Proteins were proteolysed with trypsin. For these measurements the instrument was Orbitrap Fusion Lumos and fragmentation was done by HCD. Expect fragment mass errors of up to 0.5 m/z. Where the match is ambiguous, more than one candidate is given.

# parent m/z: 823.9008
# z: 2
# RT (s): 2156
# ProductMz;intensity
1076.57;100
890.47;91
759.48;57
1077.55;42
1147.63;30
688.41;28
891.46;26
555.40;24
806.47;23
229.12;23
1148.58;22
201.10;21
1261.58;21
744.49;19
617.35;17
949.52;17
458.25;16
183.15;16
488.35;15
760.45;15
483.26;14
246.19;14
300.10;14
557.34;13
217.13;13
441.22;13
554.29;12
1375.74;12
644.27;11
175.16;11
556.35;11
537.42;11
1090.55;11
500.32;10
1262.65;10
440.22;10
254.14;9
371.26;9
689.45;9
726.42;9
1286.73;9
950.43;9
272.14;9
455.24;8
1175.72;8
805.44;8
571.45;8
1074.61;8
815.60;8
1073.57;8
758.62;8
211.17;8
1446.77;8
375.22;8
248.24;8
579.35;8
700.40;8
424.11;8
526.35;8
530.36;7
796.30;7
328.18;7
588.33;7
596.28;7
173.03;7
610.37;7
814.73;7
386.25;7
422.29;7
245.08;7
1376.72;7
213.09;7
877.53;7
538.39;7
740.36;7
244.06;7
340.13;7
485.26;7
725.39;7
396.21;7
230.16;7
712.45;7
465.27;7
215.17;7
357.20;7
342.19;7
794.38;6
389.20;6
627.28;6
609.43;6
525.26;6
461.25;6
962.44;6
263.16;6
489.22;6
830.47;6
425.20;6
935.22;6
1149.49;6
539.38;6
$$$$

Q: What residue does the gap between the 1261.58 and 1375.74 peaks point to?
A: Difference 114.16, in line with asparagine (N) (residue mass 114.04).

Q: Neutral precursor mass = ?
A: The expression (m/z − 1.00728) × 2 evaluates to 1645.787 Da.

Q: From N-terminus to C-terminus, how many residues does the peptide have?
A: Length: 15 residues.

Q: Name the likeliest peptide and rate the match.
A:
#1 ISANNAWMAAELEAR 0.99

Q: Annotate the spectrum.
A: 175.16 is y1, 183.15 is b2-18, 201.10 is b2, 229.12 is y2-17, 246.19 is y2, 254.14 is b3-18, 272.14 is b3, 357.20 is y3-18, 375.22 is y3, 386.25 is b4, 483.26 is b5-17, 488.35 is y4, 489.22 is y4 isotope, 500.32 is b5, 554.29 is b6-17, 571.45 is b6, 617.35 is y5, 688.41 is y6, 689.45 is y6 isotope, 740.36 is b7-17, 759.48 is y7, 760.45 is y7 isotope, 890.47 is y8, 891.46 is y8 isotope, 1076.57 is y9, 1077.55 is y9 isotope, 1147.63 is y10, 1148.58 is y10 isotope, 1261.58 is y11, 1262.65 is y11 isotope, 1375.74 is y12, 1376.72 is y12 isotope, 1446.77 is y13

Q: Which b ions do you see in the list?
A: b2, b3, b4, b5 and b6.